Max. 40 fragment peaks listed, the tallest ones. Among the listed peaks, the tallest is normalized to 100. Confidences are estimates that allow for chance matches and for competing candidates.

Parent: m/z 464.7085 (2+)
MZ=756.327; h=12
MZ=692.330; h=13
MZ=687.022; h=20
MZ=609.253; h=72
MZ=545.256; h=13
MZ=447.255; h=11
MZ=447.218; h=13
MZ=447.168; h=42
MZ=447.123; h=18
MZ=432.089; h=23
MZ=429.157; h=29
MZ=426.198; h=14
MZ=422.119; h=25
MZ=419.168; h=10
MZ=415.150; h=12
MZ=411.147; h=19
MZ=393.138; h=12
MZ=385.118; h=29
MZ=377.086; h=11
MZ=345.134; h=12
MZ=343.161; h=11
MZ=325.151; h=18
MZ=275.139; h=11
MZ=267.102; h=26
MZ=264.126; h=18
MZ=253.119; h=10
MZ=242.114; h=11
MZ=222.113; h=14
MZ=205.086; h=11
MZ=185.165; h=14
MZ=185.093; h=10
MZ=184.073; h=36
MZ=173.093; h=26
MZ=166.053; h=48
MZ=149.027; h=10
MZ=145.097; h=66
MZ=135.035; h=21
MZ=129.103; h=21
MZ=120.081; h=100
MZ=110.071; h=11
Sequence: TAFPGSTTM[Oxidation]
Est. probability: 95%
Modified residues: oxidation on M9 | Chemical formula: C39H61N9O15S | Monoisotopic mass: 927.4008 Da | Error: +1.8 ppm | Matched intensity: 44% | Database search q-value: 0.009 | Organism: Homo sapiens
Peaks accounted for: 120.081 [imm(F)] | 609.253 [y6] | 145.097 [a2] | 166.053 [y1] | 267.102 [y2] | 173.093 [b2] | 545.256 [y6-64] | 692.330 [y7-64] | 756.327 [y7] | 242.114 [int PGS] | 343.161 [int PGST]

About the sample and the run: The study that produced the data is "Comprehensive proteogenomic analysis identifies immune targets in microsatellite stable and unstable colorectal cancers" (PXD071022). The sample was taken from Homo sapiens. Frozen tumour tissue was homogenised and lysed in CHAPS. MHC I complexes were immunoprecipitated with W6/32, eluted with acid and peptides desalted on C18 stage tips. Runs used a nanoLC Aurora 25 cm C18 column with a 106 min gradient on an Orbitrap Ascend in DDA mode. Sample conditions: material: primary tumor tissue (rectum); clinical group: rectum adenocarcinoma; extract: HLA class I peptides (W6/32 immunoprecipitation). No protease was added before measurement. The instrument in this experiment was Orbitrap Ascend.